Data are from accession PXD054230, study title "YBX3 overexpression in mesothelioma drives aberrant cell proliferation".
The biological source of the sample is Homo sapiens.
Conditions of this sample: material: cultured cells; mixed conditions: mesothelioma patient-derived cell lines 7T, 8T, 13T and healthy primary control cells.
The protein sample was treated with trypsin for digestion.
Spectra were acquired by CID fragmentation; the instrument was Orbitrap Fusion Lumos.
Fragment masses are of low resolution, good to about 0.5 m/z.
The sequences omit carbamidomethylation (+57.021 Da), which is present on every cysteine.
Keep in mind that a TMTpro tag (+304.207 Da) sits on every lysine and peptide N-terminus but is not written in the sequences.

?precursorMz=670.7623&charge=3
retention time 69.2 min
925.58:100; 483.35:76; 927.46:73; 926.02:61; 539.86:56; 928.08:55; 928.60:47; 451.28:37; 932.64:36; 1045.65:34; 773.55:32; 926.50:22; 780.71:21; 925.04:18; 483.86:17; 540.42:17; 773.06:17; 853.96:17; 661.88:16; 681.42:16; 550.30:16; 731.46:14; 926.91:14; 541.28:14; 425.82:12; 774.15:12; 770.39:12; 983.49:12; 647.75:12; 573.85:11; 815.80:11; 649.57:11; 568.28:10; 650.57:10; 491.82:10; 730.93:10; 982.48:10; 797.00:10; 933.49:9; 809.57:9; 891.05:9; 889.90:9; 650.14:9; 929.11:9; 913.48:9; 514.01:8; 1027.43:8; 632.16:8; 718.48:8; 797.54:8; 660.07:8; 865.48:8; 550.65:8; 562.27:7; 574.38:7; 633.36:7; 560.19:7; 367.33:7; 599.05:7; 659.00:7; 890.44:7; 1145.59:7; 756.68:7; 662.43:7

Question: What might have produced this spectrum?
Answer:
1. LKDIGPEVVK 0.99

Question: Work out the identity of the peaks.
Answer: 451.28 y1 | 550.30 y2 | 649.57 y3 | 932.64 y6 | 1045.65 y7 | 797.00 y9++ | 425.82 b2++ | 483.35 b3++ | 539.86 b4++ | 568.28 b5++ | 681.42 b7++ | 730.93 b8++ | 780.71 b9++ | 933.49 y6 isotope

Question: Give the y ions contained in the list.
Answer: y1, y2, y3, y6, y7 and y9.

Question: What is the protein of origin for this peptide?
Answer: Peroxisomal multifunctional enzyme type 2 (HSD17B4, P51659), residues 635 to 644.

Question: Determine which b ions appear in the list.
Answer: b2, b3, b4, b5, b7, b8 and b9.

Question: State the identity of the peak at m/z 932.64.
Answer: You are looking at y6 at m/z 932.64, which corresponds to the last 6 residues (GPEVVK), charge 1+.